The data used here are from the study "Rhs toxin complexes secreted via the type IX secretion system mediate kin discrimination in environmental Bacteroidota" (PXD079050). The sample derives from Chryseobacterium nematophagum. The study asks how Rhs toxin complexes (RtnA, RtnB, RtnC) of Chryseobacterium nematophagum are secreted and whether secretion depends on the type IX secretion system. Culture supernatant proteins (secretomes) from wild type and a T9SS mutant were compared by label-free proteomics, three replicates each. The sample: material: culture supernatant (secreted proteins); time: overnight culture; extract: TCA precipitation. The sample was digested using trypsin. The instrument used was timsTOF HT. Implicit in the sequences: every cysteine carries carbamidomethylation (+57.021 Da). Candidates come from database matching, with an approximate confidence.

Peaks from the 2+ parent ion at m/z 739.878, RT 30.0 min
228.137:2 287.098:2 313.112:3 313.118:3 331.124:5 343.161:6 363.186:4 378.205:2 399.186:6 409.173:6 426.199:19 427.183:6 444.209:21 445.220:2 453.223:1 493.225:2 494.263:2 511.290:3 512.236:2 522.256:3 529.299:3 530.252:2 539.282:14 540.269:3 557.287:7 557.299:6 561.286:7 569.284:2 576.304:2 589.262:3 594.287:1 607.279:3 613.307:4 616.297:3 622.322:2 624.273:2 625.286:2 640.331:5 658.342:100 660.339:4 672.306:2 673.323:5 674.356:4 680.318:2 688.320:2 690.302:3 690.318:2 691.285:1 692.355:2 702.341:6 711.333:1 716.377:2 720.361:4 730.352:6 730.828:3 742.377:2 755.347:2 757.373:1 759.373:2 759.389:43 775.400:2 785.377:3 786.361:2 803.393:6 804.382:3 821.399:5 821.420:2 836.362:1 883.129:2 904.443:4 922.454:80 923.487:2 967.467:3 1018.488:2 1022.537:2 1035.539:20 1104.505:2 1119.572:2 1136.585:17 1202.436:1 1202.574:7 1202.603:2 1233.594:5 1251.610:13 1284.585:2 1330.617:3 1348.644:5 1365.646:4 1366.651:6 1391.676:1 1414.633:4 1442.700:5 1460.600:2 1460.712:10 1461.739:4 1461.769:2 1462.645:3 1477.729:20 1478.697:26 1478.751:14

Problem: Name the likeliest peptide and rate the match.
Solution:
1. INDTIYTPPTSEK [99%]

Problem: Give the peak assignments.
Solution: 228.137 = b2, 313.112 = int. NDT-18, 331.124 = int. NDT, 343.161 = b3, 363.186 = y3, 378.205 = int. TIY, 426.199 = b4-18, 427.183 = b4-17, 444.209 = b4, 453.223 = y8-17(2+), 512.236 = int. PPTSE, 529.299 = a5, 539.282 = b5-18, 540.269 = b5-17, 557.287 = b5, 561.286 = y5, 640.331 = y6-18, 658.342 = y6, 702.341 = b6-18, 720.361 = b6, 759.389 = y7, 803.393 = b7-18, 804.382 = b7-17, 821.399 = b7, 904.443 = y8-18, 922.454 = y8, 1035.539 = y9, 1119.572 = y10-17, 1136.585 = y10, 1233.594 = y11-18, 1251.610 = y11, 1348.644 = y12-17, 1365.646 = y12, 1366.651 = y12 M+1